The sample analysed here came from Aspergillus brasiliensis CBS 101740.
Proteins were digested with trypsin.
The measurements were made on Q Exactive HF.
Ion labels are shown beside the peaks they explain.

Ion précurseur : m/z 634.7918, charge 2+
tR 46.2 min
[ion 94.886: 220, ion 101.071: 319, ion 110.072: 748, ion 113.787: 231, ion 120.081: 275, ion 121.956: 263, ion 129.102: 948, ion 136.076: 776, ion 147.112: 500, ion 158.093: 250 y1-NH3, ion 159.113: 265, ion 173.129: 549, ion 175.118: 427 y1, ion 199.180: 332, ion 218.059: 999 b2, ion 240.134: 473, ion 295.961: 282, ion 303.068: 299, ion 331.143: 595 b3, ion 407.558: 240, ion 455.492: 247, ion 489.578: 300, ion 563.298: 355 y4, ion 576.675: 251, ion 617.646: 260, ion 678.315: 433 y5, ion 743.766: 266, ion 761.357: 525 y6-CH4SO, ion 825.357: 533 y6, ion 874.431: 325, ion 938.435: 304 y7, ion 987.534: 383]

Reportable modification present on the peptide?
Yes, the peptide bears carbamidomethylation on C2 and oxidation on M5.

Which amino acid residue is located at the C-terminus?
Arginine, i.e. R.

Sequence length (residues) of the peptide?
A total of 10 residues.

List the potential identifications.
1. GC(cam)LIM(ox)DTTWR, very high, 99%